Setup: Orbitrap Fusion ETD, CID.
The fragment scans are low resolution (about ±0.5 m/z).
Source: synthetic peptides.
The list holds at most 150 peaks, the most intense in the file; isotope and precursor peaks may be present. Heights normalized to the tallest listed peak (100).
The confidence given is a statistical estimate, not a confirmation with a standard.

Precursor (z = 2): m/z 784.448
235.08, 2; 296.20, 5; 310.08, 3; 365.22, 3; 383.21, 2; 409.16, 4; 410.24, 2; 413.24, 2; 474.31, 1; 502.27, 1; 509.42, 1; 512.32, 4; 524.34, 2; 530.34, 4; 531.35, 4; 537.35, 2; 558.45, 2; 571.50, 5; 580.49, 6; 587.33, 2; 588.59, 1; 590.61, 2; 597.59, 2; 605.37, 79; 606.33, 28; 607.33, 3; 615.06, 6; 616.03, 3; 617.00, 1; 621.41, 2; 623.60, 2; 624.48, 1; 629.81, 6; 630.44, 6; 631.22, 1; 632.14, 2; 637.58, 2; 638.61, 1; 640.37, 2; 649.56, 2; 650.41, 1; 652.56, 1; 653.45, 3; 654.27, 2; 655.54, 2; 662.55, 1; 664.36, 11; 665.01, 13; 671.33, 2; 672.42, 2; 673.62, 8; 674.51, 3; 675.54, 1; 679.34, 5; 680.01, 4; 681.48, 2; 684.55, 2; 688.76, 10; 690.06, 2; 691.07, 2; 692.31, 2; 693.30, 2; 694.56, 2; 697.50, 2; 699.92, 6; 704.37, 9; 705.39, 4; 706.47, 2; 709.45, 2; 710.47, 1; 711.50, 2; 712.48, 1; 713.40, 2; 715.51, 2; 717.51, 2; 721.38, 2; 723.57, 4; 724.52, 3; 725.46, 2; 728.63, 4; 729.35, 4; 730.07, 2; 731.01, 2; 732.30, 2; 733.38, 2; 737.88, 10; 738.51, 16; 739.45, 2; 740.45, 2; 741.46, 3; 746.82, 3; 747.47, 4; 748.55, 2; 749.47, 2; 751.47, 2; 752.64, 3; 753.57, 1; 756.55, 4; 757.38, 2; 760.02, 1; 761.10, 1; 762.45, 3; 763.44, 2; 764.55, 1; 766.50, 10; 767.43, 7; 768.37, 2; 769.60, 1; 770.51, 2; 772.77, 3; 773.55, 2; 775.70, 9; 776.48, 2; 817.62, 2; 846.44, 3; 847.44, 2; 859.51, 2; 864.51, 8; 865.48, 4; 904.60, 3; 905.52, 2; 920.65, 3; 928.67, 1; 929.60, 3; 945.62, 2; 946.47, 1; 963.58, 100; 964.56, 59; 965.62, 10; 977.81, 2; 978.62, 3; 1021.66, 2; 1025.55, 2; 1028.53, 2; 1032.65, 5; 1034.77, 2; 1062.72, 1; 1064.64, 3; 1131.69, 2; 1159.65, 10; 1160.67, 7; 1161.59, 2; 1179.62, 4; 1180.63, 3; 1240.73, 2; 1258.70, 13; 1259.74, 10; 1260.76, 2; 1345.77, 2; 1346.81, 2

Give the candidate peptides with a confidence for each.
IALTHGASLVPVVSFG
Probability: 0.99

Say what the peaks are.
963.58 b10
605.37 y6
964.56 b10 13C
606.33 y6 13C
1258.70 b13
664.36 b7
1259.74 b13 13C
737.88 b15-H2O 2+
1159.65 b12
704.37 y7
775.70 precursor-H2O 2+
864.51 b9
1160.67 b12 13C
865.48 b9 13C
705.39 y7 13C
409.16 y4
310.08 y3
846.44 b9-H2O
904.60 y9
751.47 b8
733.38 b8-H2O
1345.77 b14
1131.69 a12
945.62 b10-H2O
847.44 b9-H2O 13C
1346.81 b14 13C
905.52 y9 13C
946.47 b10-H2O 13C

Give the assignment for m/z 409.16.
m/z: 409.16 | Ion: y4 | Description: the last 4 residues (VSFG), charge 1+

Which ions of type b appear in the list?
b7, b8, b9, b10, b12, b13 and b14.

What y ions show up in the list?
y3, y4, y6, y7 and y9.

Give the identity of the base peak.
m/z 963.58: b10, the first 10 residues (IALTHGASLV), charge 1+.